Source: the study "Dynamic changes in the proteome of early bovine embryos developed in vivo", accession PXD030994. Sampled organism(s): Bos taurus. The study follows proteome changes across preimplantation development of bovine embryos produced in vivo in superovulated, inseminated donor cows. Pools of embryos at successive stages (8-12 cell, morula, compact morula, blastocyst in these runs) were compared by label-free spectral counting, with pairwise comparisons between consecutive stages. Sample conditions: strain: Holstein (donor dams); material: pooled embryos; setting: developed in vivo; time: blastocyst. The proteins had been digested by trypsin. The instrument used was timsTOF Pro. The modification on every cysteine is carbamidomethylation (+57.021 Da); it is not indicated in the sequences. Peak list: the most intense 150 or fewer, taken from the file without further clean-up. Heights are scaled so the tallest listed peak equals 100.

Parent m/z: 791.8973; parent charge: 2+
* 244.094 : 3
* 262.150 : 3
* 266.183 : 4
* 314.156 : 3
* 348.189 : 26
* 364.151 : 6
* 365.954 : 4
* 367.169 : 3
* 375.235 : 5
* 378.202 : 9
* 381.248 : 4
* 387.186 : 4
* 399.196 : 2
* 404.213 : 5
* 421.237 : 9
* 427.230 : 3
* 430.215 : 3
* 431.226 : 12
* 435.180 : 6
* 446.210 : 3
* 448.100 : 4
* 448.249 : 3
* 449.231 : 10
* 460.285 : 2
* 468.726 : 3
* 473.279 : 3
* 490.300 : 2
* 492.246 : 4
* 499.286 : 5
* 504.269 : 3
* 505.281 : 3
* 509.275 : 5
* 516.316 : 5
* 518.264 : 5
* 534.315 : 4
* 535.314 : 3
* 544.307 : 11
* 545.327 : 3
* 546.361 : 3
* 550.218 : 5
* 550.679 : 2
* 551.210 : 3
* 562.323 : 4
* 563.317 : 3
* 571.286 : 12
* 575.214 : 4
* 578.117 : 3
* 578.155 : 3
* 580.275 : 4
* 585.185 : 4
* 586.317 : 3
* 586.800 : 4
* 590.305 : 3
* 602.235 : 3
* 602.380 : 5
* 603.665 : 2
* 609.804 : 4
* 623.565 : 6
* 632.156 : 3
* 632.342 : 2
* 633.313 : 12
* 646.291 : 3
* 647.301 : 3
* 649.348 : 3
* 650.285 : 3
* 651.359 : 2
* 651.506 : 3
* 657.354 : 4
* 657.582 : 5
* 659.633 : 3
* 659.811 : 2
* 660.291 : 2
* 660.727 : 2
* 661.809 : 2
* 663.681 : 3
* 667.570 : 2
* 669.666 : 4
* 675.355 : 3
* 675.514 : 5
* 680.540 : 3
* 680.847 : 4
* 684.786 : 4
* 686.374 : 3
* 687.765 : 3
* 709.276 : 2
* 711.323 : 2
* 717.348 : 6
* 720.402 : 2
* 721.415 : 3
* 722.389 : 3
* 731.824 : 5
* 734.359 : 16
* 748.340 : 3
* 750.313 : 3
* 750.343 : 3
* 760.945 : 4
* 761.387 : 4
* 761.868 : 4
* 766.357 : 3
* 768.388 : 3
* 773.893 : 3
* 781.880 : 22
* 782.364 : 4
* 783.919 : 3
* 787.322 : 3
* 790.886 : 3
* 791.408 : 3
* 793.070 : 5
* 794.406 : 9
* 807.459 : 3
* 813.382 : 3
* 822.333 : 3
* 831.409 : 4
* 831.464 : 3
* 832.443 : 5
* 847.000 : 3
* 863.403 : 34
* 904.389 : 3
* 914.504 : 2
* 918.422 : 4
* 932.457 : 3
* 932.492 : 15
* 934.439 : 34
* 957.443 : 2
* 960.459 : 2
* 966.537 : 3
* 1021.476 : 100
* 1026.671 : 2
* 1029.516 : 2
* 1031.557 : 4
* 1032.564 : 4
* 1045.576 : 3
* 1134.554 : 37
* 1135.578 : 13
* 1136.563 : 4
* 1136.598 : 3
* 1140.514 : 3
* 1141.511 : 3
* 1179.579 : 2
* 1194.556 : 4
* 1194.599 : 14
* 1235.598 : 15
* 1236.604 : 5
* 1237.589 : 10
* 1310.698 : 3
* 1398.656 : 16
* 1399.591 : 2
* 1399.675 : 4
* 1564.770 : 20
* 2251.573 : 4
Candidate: ALYTLSAETEELSR
Reliability: very high
Other possibilities: n/a
Calculated mass: 1581.7886 Da
Error: -5.4 ppm
Intensity explained: 41%
Protein: Calmodulin regulated spectrin associated protein family member 3 (CAMSAP3, E1BPZ9)
Order not shown by the fragments: A1-L2, S13-R14
Peak labels: 262.15 -> y2, 348.19 -> b3, 375.24 -> y3, 378.20 -> internal-LYT, 431.23 -> b4-H2O, 449.23 -> b4, 504.27 -> y4, 544.31 -> b5-H2O, 562.32 -> b5, 633.31 -> y5, 649.35 -> b6, 734.36 -> y6, 831.41 -> b8-H2O, 863.40 -> y7, 932.46 -> b9-H2O, 934.44 -> y8, 1021.48 -> y9, 1134.55 -> y10, 1235.60 -> y11, 1236.60 -> y11 13C, 1398.66 -> y12